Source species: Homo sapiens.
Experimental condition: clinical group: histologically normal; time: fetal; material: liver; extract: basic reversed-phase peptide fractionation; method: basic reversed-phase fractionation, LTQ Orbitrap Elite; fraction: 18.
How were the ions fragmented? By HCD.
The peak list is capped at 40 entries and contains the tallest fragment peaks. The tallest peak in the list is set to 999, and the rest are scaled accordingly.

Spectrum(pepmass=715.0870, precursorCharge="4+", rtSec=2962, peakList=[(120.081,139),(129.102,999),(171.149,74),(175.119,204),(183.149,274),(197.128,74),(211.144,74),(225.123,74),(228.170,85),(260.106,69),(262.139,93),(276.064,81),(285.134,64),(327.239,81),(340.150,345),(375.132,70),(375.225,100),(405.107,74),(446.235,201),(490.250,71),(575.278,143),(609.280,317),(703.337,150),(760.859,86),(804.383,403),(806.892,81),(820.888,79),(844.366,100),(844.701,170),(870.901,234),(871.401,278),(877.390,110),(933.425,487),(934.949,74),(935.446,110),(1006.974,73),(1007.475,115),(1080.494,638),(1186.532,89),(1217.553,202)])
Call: KVVC(+57.02)DENGSKGYGFVHFETQEAAER (secure)
Mods: carbamidomethylation on C4
Intensity explained: 68%
From protein: Polyadenylate-binding protein 1 (PABPC1, P11940)
Protein positions: 129-153
Protein's organism: Homo sapiens
Order not shown by the fragments: K1-V2, C4-N7, G8-S9, G11-Y12, G13-V15, A22-E24
Annotated peaks: 175.12 [y_1+] | 446.24 [y_4+] | 575.28 [y_5+] | 703.34 [y_6+] | 804.38 [y_7+] | 933.43 [y_8+] | 1080.49 [y_9+] | 1217.55 [y_10+] | 609.28 [y_10++] | 760.86 [y_13++] | 870.90 [y_15++] | 934.95 [y_16++] | 1006.97 [y_18++] | 844.37 [y_22+++] | 877.39 [y_23+++] | 228.17 [b_2+] | 327.24 [b_3+] | 820.89 [b_15++] | 211.14 [b_2-NH3+] | 260.11 [int(VC(+57.02))] | 276.06 [int(C(+57.02)D)] | 285.13 [int(HF)] | 375.13 [int(VC(+57.02)D)] | 405.11 [int(C(+57.02)DE)] | 120.08 [immonium F] | 844.70 [y_22+++ isotope] | 871.40 [y_15++ isotope] | 935.45 [y_16++ isotope] | 1007.48 [y_18++ isotope]